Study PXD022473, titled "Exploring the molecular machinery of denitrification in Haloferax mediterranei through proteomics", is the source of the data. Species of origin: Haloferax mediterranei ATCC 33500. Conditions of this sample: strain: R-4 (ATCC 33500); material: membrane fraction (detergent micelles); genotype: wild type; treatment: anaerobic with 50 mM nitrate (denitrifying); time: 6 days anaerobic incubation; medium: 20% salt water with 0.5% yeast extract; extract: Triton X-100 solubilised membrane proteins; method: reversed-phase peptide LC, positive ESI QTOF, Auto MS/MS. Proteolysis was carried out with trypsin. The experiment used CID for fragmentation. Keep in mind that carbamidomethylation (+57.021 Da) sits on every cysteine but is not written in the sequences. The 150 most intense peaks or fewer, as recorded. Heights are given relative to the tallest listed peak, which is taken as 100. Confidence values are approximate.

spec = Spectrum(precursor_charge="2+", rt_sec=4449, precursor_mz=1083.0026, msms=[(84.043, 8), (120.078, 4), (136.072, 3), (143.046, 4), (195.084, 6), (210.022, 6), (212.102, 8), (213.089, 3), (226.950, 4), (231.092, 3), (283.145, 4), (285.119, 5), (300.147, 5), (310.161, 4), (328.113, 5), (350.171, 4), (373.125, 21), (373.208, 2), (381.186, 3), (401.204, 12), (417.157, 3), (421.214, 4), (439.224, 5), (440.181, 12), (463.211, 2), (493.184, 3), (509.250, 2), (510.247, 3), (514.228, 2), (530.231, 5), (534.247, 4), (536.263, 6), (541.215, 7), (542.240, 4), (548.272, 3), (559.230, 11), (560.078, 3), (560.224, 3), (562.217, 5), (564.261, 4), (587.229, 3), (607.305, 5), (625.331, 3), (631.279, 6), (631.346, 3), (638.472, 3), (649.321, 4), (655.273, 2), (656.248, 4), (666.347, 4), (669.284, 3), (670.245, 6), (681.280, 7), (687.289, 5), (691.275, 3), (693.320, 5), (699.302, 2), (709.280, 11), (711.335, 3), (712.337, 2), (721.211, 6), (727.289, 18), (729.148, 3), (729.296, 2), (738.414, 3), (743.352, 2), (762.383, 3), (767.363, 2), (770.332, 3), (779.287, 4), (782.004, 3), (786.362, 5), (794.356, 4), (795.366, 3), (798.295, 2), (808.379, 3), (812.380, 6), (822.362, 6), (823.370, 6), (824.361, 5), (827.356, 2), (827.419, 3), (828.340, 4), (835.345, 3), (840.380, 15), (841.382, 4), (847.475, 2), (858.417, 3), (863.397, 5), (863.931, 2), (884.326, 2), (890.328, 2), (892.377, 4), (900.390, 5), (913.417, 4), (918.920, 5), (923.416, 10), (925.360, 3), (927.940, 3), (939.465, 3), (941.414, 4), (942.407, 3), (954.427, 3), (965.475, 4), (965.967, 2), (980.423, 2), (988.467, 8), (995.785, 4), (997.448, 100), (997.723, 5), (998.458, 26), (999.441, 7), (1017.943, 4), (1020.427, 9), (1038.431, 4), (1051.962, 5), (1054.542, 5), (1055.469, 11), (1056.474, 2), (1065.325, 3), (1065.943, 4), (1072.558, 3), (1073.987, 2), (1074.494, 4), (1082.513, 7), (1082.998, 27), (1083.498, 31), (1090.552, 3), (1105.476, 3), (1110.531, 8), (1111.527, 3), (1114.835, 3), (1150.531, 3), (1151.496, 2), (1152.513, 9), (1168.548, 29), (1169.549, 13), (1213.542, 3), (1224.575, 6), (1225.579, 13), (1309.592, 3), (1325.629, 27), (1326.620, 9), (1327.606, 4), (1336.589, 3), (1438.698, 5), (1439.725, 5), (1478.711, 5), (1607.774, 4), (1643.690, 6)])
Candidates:
  YFETDAITNIPNVQSVHGC | 99%
Modifications: only the fixed ones
Formula: C94H141N25O32S
Calculated mass: 2163.9895 Da
Precursor mass error: +0.5 ppm
Protein: Nitrous-oxide reductase (nosZ, I3R9L6)
Protein's organism: Haloferax mediterranei
Neutral mass: 2163.991 Da
Peaks accounted for:
ion	m/z
Imm-E-H2O	84.043
Imm-F	120.078
Imm-Y	136.072
internal-PN	212.102
a2	283.145
y3	373.125
internal-SVHG	381.186
internal-TDAI	401.204
internal-ETDA	417.157
b3	440.181
y5-H2O	541.215
y5	559.230
internal-PNVQSV	625.331
b5	656.248
y6-H2O	669.284
y6	687.289
b6-H2O	709.280
y13-NH3^2	711.335
b6	727.289
y7	786.362
a7	812.380
b7-H2O	822.362
b7-H2O 13C	823.370
b7	840.380
b7 13C	841.382
y16^2	863.397
y8	900.390
y17-H2O^2	918.920
b8-H2O	923.416
y17^2	927.940
b8	941.414
b17^2	965.475
y9-NH3	980.423
y9	997.448
y9 13C	998.458
b9-NH3	1038.431
b9	1055.469
b9 13C	1056.474
precursor-H2O^2	1073.987
precursor-NH3^2	1074.494
precursor^2	1082.998
precursor^2 13C	1083.498
y10	1110.531
y10 13C	1111.527
b10-H2O	1150.531
b10	1168.548
b10 13C	1169.549
y11	1224.575
y12	1325.629
y13	1438.698
b13	1478.711
y15-NH3	1607.774